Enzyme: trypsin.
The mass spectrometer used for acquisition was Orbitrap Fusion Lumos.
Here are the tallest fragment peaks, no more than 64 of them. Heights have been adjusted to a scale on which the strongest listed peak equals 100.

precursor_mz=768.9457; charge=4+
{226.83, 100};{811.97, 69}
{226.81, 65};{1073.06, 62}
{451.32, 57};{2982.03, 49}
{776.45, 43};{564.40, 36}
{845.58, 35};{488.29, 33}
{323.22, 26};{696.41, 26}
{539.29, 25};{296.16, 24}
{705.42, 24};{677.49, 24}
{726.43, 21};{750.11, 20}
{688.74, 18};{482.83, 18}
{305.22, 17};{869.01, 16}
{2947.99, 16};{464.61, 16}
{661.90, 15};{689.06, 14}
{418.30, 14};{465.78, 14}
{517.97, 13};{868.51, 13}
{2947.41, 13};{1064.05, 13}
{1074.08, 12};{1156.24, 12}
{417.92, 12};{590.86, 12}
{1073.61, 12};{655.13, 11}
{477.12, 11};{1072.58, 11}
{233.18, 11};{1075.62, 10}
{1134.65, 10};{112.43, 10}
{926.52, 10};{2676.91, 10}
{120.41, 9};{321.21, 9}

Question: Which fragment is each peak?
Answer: cleaved tag 305.22 | y1 451.32 | b3++ 482.83 | y2 564.40 | b5++ 590.86 | b7++ 661.90 | y3 677.49 | b8-H2O++ 696.41 | b8++ 705.42 | b10++ 776.45 | b11++ 811.97 | y5 845.58 | b12++ 868.51 | b12++ M+1 869.01

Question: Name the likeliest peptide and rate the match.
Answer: [TMTpro]-NK[TMTpro]ITDAASAAALMTEMPAIIK[TMTpro] (0.99)

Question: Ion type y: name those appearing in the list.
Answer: y1, y2, y3 and y5.

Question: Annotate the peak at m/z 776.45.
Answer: The peak at m/z 776.45 is the ion b10++, which here means the first 10 residues (NKITDAASAA), charge 2+.

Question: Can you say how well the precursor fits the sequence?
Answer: The m/z calculates to 768.9459, so the error is -0.2 ppm.